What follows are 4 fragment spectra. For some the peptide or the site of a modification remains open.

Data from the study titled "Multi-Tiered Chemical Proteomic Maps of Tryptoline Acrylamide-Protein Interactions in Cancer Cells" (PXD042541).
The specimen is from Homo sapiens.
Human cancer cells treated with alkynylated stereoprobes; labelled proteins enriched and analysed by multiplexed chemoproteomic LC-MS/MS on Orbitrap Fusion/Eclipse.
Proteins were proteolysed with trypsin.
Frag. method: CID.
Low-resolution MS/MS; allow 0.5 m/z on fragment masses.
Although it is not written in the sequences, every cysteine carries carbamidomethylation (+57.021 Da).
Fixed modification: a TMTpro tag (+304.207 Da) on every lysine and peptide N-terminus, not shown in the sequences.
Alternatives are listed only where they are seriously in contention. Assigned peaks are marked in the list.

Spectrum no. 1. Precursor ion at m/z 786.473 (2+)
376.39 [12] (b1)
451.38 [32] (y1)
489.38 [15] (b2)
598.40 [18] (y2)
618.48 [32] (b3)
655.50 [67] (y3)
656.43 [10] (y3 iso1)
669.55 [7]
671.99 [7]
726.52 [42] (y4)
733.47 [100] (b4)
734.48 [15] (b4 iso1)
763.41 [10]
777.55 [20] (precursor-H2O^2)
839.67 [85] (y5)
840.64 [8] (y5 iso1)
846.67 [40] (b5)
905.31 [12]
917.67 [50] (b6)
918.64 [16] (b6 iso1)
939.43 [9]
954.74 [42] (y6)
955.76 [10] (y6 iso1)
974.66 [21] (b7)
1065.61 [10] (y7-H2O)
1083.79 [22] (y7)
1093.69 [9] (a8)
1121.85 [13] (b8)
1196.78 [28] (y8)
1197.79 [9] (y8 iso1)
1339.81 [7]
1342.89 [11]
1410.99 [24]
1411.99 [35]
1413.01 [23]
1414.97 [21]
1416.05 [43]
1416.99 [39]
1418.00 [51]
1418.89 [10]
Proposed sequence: ALEDLAGFK
How sure: 0.50
Close rivals: AIEDLAGFK [0.50]
I/L variants: identical fragment masses.
Neutral mass: 1570.931 Da

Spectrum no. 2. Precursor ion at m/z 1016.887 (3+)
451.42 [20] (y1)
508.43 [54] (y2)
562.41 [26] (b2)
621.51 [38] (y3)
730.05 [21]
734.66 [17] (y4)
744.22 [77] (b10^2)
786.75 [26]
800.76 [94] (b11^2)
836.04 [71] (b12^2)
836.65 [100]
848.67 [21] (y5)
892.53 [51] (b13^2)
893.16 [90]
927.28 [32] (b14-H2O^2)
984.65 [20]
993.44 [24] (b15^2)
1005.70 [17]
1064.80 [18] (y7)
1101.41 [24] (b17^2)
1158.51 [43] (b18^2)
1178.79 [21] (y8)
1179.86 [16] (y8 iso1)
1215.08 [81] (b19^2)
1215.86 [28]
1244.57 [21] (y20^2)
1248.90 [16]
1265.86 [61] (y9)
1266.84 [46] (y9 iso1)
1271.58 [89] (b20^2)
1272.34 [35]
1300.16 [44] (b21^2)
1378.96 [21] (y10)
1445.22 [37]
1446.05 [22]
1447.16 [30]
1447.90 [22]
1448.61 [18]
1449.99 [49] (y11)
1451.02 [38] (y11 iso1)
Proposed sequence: EQPQLTSTCHIAISNSENLLGK
How sure: 0.99
Close rivals: nothing close
PTMs: only the fixed ones
Calculated monoisotopic mass: 3047.6207 Da
Cleavages seen: 12 of 21
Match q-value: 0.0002
Neutral mass: 3047.639 Da

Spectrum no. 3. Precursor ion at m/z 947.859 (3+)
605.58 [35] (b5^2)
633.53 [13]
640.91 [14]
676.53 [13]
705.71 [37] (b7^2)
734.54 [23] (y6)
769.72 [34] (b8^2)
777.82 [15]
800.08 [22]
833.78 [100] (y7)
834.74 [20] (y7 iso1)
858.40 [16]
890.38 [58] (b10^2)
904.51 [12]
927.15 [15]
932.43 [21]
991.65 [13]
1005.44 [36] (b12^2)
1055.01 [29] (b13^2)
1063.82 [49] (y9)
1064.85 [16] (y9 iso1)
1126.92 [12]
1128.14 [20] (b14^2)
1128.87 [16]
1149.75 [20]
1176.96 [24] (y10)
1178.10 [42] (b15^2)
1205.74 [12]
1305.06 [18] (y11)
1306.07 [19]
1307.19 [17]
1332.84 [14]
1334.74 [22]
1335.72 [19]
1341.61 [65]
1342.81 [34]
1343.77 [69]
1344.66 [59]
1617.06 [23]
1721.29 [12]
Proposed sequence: QNKTEAEQQITEVFVLAER
How sure: 0.99
Close rivals: nothing close
PTMs: only the fixed ones
Calculated monoisotopic mass: 2840.5529 Da
Cleavages seen: 9 of 18
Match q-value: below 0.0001
Neutral mass: 2840.555 Da

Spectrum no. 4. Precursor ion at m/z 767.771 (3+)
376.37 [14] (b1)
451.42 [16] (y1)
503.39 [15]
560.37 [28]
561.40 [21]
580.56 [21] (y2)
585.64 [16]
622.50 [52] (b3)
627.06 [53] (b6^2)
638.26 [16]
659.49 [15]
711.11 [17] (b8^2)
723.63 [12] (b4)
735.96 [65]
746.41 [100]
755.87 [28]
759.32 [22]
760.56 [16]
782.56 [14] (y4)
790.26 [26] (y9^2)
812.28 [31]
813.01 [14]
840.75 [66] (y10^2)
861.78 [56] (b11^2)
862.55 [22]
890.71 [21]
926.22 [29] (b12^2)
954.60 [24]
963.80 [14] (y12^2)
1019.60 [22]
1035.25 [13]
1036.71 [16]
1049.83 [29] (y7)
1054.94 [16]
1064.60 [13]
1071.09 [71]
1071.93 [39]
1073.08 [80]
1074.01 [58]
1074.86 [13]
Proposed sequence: AMDTPKPAVSDEK
How sure: 0.99
Close rivals: nothing close
PTMs: only the fixed ones
Calculated monoisotopic mass: 2300.2868 Da
Cleavages seen: 8 of 12
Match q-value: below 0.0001
Neutral mass: 2300.291 Da